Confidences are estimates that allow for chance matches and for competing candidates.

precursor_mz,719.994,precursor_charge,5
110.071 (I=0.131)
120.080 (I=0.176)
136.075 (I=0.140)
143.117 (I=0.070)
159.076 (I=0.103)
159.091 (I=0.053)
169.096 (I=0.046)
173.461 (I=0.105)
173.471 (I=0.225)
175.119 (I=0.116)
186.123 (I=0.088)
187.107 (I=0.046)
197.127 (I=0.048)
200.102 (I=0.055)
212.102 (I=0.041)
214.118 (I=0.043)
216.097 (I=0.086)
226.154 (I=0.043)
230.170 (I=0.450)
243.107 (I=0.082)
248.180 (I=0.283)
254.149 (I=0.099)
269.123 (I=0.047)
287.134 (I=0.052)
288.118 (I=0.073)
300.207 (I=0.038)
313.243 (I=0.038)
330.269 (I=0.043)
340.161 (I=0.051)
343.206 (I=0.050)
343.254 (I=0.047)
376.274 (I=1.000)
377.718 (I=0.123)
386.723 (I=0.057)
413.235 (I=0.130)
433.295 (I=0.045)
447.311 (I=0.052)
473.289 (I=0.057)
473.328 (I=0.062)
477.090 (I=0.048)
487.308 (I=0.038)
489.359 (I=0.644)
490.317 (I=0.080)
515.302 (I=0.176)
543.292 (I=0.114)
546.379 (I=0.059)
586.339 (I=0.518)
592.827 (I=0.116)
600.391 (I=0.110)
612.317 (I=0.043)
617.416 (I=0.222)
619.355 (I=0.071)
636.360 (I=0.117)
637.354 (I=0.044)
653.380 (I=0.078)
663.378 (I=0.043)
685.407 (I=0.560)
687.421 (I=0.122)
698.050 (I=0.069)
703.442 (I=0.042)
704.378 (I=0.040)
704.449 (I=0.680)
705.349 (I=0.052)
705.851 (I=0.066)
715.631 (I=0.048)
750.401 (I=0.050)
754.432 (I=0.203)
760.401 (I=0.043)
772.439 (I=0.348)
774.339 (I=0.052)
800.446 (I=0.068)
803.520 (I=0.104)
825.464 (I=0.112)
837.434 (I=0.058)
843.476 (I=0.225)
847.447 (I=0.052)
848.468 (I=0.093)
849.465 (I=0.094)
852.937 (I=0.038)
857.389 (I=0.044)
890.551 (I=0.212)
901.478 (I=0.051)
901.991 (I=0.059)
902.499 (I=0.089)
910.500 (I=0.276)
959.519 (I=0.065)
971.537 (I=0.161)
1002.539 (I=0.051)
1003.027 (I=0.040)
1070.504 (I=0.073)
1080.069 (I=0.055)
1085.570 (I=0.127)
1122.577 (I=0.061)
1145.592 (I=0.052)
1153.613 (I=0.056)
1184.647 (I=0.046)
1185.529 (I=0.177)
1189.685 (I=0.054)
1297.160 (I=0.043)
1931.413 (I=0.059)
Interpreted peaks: 376.27 -> y1; 489.36 -> y2; 617.42 -> y3; 704.45 -> y4; 803.52 -> y5; 890.55 -> y6; 1189.69 -> y9; 515.30 -> b3; 586.34 -> b4; 685.41 -> b5; 772.44 -> b6; 843.48 -> b7; 971.54 -> b8; 1085.57 -> b9; 1184.65 -> b10; 910.50 -> b13++; 1080.07 -> b17++; 1153.61 -> b18++; 1297.16 -> b21++; 600.39 -> y3-NH3; 687.42 -> y4-NH3; 754.43 -> b6-H2O; 825.46 -> b7-H2O; 901.99 -> b13-NH3++; 487.31 -> a3; 159.08 -> internal-SA; 169.10 -> internal-VS-H2O; 186.12 -> internal-NV-CO; 187.11 -> internal-VS; 200.10 -> internal-AQ; 212.10 -> internal-PN; 214.12 -> internal-NV; 216.10 -> internal-SQ; 243.11 -> internal-QN; 269.12 -> internal-PNG; 287.13 -> internal-SAQ; 288.12 -> internal-TGE; 340.16 -> internal-PNGA; 473.29 -> internal-DK[TMT6plex]; 120.08 -> imm F; 136.08 -> imm Y; 230.17 -> tag ion; 902.50 -> b13-NH3++ isotope
Suggested sequence: [TMT6plex]-EGVAVSAQNVYDK[TMT6plex]PNGAFTGEISVSQLK[TMT6plex]
Probability: 99%
Not ruled out: none found
Modified residues: a TMT 6/10/11-plex tag on the N-terminus, a TMT 6/10/11-plex tag on K13 and a TMT 6/10/11-plex tag on K28 | Formula: C151[13C]12H262N37[15N]3O50 | Calculated mass: 3594.9502 Da | Intensity explained: 65% | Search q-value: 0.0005 | Protein's organism: Chaetomium thermophilum

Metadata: The sample was obtained from Thermochaetoides thermophila. Sample details: strain: CGMCC 3.17990; material: mycelium; medium: CCM medium; time: 3 days growth; temperature: 30, 50 and 55 °C mixed in one TMT set; fraction: 8. Digestion enzyme: trypsin. MS2 spectra: HCD, acquired on Q Exactive Plus.